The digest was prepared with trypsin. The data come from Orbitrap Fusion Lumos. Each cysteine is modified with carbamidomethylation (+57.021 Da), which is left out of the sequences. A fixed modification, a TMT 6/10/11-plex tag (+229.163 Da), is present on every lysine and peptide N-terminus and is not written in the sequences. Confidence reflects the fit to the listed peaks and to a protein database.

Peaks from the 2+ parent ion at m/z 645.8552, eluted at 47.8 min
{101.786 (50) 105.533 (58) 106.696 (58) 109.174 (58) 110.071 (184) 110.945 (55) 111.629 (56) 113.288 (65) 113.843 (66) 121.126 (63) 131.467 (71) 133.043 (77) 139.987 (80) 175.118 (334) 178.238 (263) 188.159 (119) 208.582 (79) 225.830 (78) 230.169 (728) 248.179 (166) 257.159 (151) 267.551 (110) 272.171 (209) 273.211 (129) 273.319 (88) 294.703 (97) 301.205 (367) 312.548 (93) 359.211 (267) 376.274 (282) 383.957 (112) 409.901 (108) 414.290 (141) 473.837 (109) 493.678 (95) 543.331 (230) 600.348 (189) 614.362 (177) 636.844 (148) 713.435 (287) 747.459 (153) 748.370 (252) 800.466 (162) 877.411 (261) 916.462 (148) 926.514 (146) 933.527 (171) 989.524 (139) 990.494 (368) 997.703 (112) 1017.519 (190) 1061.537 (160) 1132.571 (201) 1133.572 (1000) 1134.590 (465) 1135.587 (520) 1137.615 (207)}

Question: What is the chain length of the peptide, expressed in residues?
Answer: 10 residues long.

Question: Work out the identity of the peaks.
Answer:
  175.118 y1 +R
  748.370 y7
  877.411 y8 +E
  990.494 y9 +L
  301.205 b1 +A
  414.290 b2 +L
  543.331 b3 +E
  614.362 b4 +A
  713.435 b5 +V
  800.466 b6 +S
  1017.519 b8 +GC
  257.159 y2-17
  273.211 a1
  989.524 a8
  636.844 parent-18(2+)
  133.043 Imm-C(cam)
  230.169 whole tag

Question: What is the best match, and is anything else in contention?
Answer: ALEAVSGCVR - confident, 99%

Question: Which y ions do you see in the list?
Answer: y1, y7, y8 and y9.

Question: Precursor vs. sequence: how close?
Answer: By calculation the m/z is 645.8555, which means an error of -0.5 ppm.

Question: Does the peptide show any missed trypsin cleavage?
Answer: Zero missed sites.